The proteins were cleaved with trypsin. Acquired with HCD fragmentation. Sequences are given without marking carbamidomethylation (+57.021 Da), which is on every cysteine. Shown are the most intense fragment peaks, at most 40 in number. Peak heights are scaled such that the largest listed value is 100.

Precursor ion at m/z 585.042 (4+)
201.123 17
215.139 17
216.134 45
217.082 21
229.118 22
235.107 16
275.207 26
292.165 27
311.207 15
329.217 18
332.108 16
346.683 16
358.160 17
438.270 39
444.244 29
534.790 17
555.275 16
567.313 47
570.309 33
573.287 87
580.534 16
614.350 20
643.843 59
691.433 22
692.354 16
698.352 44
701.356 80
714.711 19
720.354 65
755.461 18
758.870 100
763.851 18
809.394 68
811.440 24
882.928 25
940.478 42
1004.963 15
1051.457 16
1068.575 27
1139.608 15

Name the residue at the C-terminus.
Lysine, i.e. K.

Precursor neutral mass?
2336.139 Da, the result of (m/z minus 1.00728) times 4.

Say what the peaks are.
- 758.87: y12^2
- 573.29: b5
- 701.36: y11^2
- 809.39: y13^2
- 720.35: b6
- 643.84: y10^2
- 567.31: y4
- 216.13: b2
- 698.35: y5
- 940.48: y7
- 438.27: y3
- 570.31: y9^2
- 444.24: b4
- 1068.58: y8
- 292.17: YK internal
- 275.21: y2
- 882.93: y14^2
- 811.44: y6
- 229.12: LD internal
- 217.08: TN[Deamidated] internal
- 329.22: b3
- 763.85: b13^2
- 358.16: LDE internal
- 534.79: y8^2
- 201.12: LD-28 internal
- 692.35: y11-18^2
- 580.53: precursor-18^4
- 1051.46: b9
- 332.11: TN[Deamidated]D internal
- 555.28: b5-18
- 1004.96: y16^2
- 1139.61: y9
- 311.21: b3-18

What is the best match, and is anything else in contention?
SKLDEFTN[Deamidated]DFAKELMEYKK
Match confidence: 99%

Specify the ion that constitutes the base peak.
m/z 758.870 corresponds to y12^2, i.e. the last 12 residues (NDFAKELMEYKK), charge 2+.

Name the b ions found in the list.
b2, b3, b4, b5, b6, b9 and b13.

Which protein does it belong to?
E3 ubiquitin-protein ligase RBBP6 (RBBP6, Q7Z6E9), residues 656 to 674.